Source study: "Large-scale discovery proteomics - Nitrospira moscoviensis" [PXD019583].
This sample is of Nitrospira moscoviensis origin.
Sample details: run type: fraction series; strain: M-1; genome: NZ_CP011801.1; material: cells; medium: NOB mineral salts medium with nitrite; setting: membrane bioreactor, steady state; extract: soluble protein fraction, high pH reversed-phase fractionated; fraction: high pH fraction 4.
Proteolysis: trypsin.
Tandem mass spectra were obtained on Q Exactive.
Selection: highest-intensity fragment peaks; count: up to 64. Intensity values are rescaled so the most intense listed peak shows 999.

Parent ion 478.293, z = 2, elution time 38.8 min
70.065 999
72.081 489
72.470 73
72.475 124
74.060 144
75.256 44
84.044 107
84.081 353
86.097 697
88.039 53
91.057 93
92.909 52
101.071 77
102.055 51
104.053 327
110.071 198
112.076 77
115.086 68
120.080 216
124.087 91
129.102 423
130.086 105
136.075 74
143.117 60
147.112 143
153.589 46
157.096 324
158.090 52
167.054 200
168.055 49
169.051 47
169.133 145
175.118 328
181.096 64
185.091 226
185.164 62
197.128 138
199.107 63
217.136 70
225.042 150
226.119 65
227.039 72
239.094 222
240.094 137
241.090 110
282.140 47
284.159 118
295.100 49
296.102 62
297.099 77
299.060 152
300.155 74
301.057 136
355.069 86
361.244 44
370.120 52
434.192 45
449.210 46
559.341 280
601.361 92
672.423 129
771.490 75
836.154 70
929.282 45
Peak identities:
y(1)	147.112
y(3)	361.244
y(5)	559.341
y(6)	672.423
y(7)	771.490
b(2)	185.091
b(3)	284.159
y(1)-H2O	129.102
y(1)-NH3	130.086
a(2)	157.096
int. PTT	300.155
immonium P	70.065
immonium V	72.081
immonium T	74.060
immonium K-NH3	84.081
immonium L/I	86.097
Best match: SPVLPTTLK
Confidence: 99%
Modifications: none | Formula: C44H78N10O13 | Matched intensity: 49% | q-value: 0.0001 | From protein: Putative Helicase (NITMOv2_3343, A0A0K2GFK9) | Species: Nitrospira moscoviensis | Measured neutral mass: 954.571 Da